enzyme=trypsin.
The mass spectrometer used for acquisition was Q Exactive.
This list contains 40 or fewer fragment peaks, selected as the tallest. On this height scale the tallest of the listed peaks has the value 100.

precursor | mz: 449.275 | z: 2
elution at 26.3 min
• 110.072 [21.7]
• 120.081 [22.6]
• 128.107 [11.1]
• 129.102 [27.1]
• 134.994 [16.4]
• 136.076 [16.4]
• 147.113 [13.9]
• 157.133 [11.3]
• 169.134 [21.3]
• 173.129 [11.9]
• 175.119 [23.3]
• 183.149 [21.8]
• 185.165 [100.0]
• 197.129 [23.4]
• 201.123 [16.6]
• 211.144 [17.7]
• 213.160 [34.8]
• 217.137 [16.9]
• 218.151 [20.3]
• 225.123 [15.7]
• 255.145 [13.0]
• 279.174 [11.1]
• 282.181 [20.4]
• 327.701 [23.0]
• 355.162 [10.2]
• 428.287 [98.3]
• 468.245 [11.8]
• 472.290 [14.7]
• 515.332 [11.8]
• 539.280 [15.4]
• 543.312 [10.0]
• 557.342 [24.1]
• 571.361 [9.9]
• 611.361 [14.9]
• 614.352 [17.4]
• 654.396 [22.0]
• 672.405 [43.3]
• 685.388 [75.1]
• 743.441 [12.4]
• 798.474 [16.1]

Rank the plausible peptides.
VLAADPLAK [0.99]

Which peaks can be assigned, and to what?
185.165: a2, 428.287: y4, 685.388: y7, 213.160: b2, 129.102: y1-H2O, 183.149: internal PL-CO, 282.181: internal PLA, 218.151: y2, 211.144: internal PL, 614.352: y6, 201.123: y2-NH3, 798.474: y8, 147.113: y1, 355.162: internal AADP, 543.312: y5

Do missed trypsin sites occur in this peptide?
No missed cleavages.

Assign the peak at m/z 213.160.
m/z 213.160 represents b2, namely the first 2 residues (VL), charge 1+.

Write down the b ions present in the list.
b2.

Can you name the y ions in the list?
y1, y2, y4, y5, y6, y7 and y8.